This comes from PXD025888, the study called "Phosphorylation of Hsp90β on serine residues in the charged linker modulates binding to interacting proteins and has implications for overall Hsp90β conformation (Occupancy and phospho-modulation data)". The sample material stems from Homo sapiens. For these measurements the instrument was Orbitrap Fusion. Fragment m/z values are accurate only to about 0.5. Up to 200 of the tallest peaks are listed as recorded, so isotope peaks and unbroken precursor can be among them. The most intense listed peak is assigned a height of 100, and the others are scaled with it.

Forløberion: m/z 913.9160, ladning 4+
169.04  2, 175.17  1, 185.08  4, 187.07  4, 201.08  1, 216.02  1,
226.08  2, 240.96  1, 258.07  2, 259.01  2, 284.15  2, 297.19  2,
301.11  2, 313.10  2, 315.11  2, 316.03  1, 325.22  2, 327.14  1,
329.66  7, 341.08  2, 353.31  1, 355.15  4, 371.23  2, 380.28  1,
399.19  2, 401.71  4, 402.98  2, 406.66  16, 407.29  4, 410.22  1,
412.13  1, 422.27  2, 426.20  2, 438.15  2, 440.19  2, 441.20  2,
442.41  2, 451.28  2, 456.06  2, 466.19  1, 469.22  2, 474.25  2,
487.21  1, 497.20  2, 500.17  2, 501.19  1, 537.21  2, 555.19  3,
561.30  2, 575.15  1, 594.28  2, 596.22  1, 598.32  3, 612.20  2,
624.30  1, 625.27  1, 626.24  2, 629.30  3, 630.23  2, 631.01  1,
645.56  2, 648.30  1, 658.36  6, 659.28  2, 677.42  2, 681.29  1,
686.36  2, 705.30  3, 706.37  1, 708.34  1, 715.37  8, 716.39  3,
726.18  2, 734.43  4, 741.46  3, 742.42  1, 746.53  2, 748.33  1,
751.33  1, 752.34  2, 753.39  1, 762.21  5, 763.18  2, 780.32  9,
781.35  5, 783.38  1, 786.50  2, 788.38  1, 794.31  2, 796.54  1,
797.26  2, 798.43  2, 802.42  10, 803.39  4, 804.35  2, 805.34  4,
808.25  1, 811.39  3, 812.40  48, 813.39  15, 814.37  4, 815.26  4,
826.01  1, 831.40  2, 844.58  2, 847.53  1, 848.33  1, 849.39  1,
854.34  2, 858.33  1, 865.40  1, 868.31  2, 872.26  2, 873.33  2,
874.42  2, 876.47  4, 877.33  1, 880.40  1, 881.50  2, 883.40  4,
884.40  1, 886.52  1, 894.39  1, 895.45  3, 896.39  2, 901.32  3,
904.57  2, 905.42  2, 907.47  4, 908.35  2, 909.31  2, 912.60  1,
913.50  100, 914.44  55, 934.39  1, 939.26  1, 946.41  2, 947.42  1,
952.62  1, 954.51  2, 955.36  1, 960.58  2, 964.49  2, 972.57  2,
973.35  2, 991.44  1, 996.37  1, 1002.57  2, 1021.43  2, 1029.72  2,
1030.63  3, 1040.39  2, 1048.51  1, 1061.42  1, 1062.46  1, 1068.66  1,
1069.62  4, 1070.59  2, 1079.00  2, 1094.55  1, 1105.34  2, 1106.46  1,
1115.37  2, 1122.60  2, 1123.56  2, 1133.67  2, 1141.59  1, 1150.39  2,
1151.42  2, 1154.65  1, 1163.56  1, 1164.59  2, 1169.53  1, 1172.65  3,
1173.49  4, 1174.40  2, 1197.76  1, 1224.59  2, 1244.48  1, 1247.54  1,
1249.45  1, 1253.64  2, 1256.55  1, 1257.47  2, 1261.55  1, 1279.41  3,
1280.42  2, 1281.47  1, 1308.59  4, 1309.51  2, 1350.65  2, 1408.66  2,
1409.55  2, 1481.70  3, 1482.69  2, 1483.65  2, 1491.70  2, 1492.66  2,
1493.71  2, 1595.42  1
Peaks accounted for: [(185.08, "y_1+"), (474.25, "y_4+"), (561.30, "y_5+"), (658.36, "y_6+"), (329.66, "y_6++"), (715.37, "y_7+"), (812.40, "y_8+"), (406.66, "y_8++"), (883.40, "y_9+"), (954.51, "y_10+"), (1069.62, "y_11+"), (1308.59, "y_14+"), (325.22, "b_4+"), (440.19, "b_5+"), (555.19, "b_6+"), (612.20, "b_7+"), (780.32, "b_9+"), (1021.43, "b_12+"), (1150.39, "b_13+"), (762.21, "b_9-H2O+"), (226.08, "a_3+"), (659.28, "y_6+ iso1"), (716.39, "y_7+ iso1"), (763.18, "b_9-H2O+ iso1"), (781.35, "b_9+ iso1"), (813.39, "y_8+ iso1"), (884.40, "y_9+ iso1"), (955.36, "y_10+ iso1"), (1070.59, "y_11+ iso1"), (1151.42, "b_13+ iso1"), (1309.51, "y_14+ iso1")]
Likeliest peptide: VGPADDGPAPSGEEEGEGGGEAGGK(+8)EPAADAAPGPSAAFR(+10), 0.99
Modifications: a heavy SILAC label on K25 and a heavy SILAC label on R40
Theoretical neutral mass: 3651.6316 Da
Mass error: +0.9 ppm
Intensity explained: 26%
Organism: Homo sapiens
Observed mass: 3651.635 Da
Order not fixed by the main ion series: V1-A4, P8-A9, P10-G12, E14-E26, P27-A29, A37-F39